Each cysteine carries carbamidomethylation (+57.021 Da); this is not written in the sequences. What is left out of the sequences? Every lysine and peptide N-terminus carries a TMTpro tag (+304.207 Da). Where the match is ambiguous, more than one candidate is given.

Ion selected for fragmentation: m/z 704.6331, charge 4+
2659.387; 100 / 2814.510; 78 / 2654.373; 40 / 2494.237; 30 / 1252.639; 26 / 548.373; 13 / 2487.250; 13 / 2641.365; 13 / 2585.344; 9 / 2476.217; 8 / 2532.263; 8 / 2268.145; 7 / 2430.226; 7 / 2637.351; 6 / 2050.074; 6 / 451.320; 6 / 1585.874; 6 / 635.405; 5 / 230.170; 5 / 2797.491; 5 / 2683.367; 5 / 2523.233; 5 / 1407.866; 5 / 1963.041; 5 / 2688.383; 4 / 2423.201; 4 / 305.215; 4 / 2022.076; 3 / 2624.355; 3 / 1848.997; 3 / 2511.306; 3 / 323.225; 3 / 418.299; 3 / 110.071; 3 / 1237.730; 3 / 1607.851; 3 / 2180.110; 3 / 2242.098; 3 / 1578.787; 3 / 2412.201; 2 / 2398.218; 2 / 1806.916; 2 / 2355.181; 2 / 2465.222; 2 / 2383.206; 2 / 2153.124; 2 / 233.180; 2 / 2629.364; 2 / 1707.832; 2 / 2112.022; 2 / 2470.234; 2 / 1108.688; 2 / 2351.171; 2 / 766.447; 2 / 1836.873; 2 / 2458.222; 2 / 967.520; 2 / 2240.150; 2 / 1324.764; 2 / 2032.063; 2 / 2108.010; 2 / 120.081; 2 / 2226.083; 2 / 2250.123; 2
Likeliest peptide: unknown
Observed mass: 2814.503 Da

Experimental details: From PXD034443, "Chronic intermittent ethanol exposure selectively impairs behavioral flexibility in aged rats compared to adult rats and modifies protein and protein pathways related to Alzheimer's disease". The biological source of the sample is Rattus norvegicus. Conditions of this sample: material: hippocampus; time: young adult (8 weeks old at start); tmt mix: ethanol gavage and water gavage rats; fraction: 6. Digestion enzyme: trypsin. Instrument used: Q Exactive HF.